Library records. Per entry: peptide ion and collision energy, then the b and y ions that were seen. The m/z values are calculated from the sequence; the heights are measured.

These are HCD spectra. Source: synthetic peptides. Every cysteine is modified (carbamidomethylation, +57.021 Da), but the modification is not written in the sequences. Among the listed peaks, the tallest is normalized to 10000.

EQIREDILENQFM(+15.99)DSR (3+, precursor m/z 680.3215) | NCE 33
175.119 2698 (y(1))
258.108 1313 (b(2))
262.151 5718 (y(2))
377.178 2174 (y(3))
386.185 534 (b(6)++)
442.727 261 (b(7)++)
524.213 3162 (y(4))
527.294 312 (b(4))
671.282 5015 (y(5))
684.841 331 (b(11)++)
771.363 9102 (b(6))
799.340 1392 (y(6))
884.447 10000 (b(7))
913.383 2952 (y(7))
997.531 4451 (b(8))
1042.426 1716 (y(8))
1126.574 4050 (b(9))
1155.510 413 (y(9))
1240.617 961 (b(10))

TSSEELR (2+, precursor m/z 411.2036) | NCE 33
175.119 6274 (y(1))
189.087 729 (b(2))
288.203 1821 (y(2))
417.246 2969 (y(3))
546.288 10000 (y(4))

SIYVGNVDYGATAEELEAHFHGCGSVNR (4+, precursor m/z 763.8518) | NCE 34
175.119 1744 (y(1))
201.123 7207 (b(2))
289.162 535 (y(2))
345.159 878 (y(9)+++)
364.187 5879 (b(3))
375.172 318 (y(7)++)
388.230 353 (y(3))
463.255 397 (b(4))
475.262 381 (y(4))
517.235 358 (y(9)++)
532.284 1055 (y(5))
585.765 1517 (y(10)++)
621.283 2245 (y(11)++)
634.320 237 (b(6))
638.623 208 (y(17)+++)
681.310 309 (y(19)+++)
685.805 1720 (y(12)++)
692.314 809 (y(6))
733.388 416 (b(7))
735.664 193 (y(20)+++)
742.347 3223 (y(13)++)
749.336 4836 (y(7))
806.868 3181 (y(14)++)
848.415 393 (b(8))
871.389 3892 (y(15)++)
886.395 6118 (y(8))
906.908 4895 (y(16)++)
957.432 6240 (y(17)++)
992.950 3091 (y(18)++)
1021.461 10000 (y(19)++)
1033.463 4807 (y(9))
1102.993 5156 (y(20)++)
1160.506 6733 (y(21)++)
1170.522 3296 (y(10))
1210.040 864 (y(22)++)
1240.584 1075 (b(12))
1241.559 3171 (y(11))
1295.572 1181 (y(24)++)
1370.602 1735 (y(12))
1483.686 841 (y(13))
1612.729 437 (y(14))
1741.771 249 (y(15))

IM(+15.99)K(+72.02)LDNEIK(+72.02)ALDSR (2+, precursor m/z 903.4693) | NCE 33
175.119 2996 (y(1))
261.127 3455 (b(2))
262.151 9033 (y(2))
377.178 2563 (y(3))
461.243 6724 (b(3))
490.262 1594 (y(4))
561.299 4990 (y(5))
574.327 701 (b(4))
689.354 507 (b(5))
761.415 5767 (y(6))
874.499 3848 (y(7))
932.439 721 (b(7))
1003.542 2406 (y(8))
1045.523 316 (b(8))
1117.585 4954 (y(9))
1232.612 10000 (y(10))
1345.696 7456 (y(11))
1545.812 6865 (y(12))

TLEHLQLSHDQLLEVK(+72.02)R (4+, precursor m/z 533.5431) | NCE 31
175.119 2449 (y(1))
215.139 1635 (b(2))
237.655 674 (y(3)++)
302.177 224 (y(4)++)
344.182 221 (b(3))
358.205 631 (y(8)+++)
358.719 204 (y(5)++)
361.695 96 (b(6)++)
375.235 2788 (y(2))
418.237 123 (b(7)++)
434.886 1165 (b(11)+++)
474.303 4441 (y(3))
481.241 724 (b(4))
510.275 167 (b(13)+++)
530.283 545 (b(9)++)
587.796 1555 (b(10)++)
594.325 334 (b(5))
596.664 959 (y(14)+++)
603.346 10000 (y(4))
639.678 803 (y(15)+++)
648.849 422 (y(10)++)
651.826 8862 (b(11)++)
653.018 60 (b(16)+++)
677.372 903 (y(16)+++)
705.391 410 (y(11)++)
708.367 3269 (b(12)++)
716.430 2476 (y(5))
722.383 514 (b(6))
764.910 564 (b(13)++)
769.420 398 (y(12)++)
825.962 977 (y(13)++)
829.431 283 (b(14)++)
829.514 535 (y(6))
835.467 216 (b(7))
894.492 64 (y(14)++)
922.499 130 (b(8))
957.573 385 (y(7))
1072.600 312 (y(8))
1174.585 79 (b(10))
1209.659 45 (y(9))
1296.691 204 (y(10))
1302.644 240 (b(11))
1409.775 16 (y(11))

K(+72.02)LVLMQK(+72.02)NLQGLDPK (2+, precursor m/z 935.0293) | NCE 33
147.113 1910 (y(1))
244.166 10000 (y(2))
314.207 1389 (b(2))
359.193 1433 (y(3))
657.357 1947 (y(6))
770.441 1583 (y(7))
1343.699 1483 (y(11))

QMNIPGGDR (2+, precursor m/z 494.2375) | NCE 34
175.119 1742 (y(1))
251.124 583 (y(5)++)
260.106 678 (b(2))
290.146 37 (y(2))
347.167 120 (y(3))
374.149 799 (b(3))
404.189 847 (y(4))
487.233 70 (b(4))
501.242 10000 (y(5))
584.286 82 (b(5))
614.326 723 (y(6))
728.369 3022 (y(7))
859.409 524 (y(8))

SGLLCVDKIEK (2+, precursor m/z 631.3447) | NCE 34
145.061 1324 (b(2))
147.113 2532 (y(1))
258.145 2399 (b(3))
276.155 2098 (y(2))
389.239 2620 (y(3))
531.260 2542 (b(5))
731.430 10000 (y(6))
1117.629 1068 (y(9))

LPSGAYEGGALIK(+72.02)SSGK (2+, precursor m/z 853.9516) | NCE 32
147.113 8979 (y(1))
211.144 5044 (b(2))
291.166 5972 (y(3))
298.176 1144 (b(3))
355.198 2423 (b(4))
378.198 10000 (y(4))
426.235 3779 (b(5))
578.314 6235 (y(5))
589.298 2715 (b(6))
665.356 160 (b(13)++)
691.398 1846 (y(6))
718.341 826 (b(7))
775.362 952 (b(8))
797.410 6719 (y(16)++)
804.483 2294 (y(7))
832.384 1819 (b(9))
903.421 574 (b(10))
932.541 2051 (y(9))
989.563 9502 (y(10))
1016.505 1433 (b(11))
1118.605 5093 (y(11))
1129.589 3037 (b(12))
1281.668 7051 (y(12))
1409.727 2756 (y(14))
1416.737 478 (b(14))
1496.759 2744 (y(15))
1593.812 554 (y(16))

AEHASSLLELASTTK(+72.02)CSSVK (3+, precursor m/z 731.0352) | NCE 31
147.113 10000 (y(1))
201.087 202 (b(2))
246.181 102 (y(2))
292.127 99 (b(6)++)
333.213 1682 (y(3))
338.146 1545 (b(3))
348.669 898 (b(7)++)
405.211 1465 (b(8)++)
409.183 748 (b(4))
420.245 2949 (y(4))
469.733 1819 (b(9)++)
496.215 1216 (b(5))
526.275 3030 (b(10)++)
561.793 370 (b(11)++)
691.845 225 (y(12)++)
696.331 3176 (b(7))
780.392 1189 (y(6))
806.415 710 (b(15)++)
809.415 4937 (b(8))
881.440 260 (y(7))
891.961 132 (y(16)++)
929.946 340 (b(17)++)
938.458 8076 (b(9))
1051.542 4644 (b(10))
1122.579 1628 (b(11))
1411.706 193 (b(14))

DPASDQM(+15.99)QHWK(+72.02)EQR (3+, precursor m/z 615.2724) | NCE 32
152.092 44 (y(2)++)
175.119 4036 (y(1))
213.087 8979 (b(2))
284.124 5718 (b(3))
303.178 10000 (y(2))
371.156 1918 (b(4))
409.711 45 (y(5)++)
432.220 2649 (y(3))
478.241 1036 (y(6)++)
486.183 553 (b(5))
542.270 464 (y(7)++)
614.242 150 (b(6))
632.336 3738 (y(4))
679.817 1465 (y(9)++)
737.331 2539 (y(10)++)
761.277 85 (b(7))
780.847 6743 (y(11)++)
816.365 6240 (y(12)++)
818.416 3955 (y(5))
864.892 170 (y(13)++)
955.474 3384 (y(6))
1083.533 1116 (y(7))
1230.568 176 (y(8))

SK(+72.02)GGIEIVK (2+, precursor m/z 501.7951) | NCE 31
147.113 3362 (y(1))
246.181 2952 (y(2))
258.145 898 (b(5)++)
288.155 2822 (b(2))
345.177 890 (b(3))
359.265 497 (y(3))
379.208 204 (b(7)++)
402.198 395 (b(4))
428.742 237 (b(8)++)
488.308 827 (y(4))
515.282 180 (b(5))
601.392 254 (y(5))
644.325 389 (b(6))
658.413 642 (y(6))
715.435 10000 (y(7))
757.409 89 (b(7))
915.551 174 (y(8))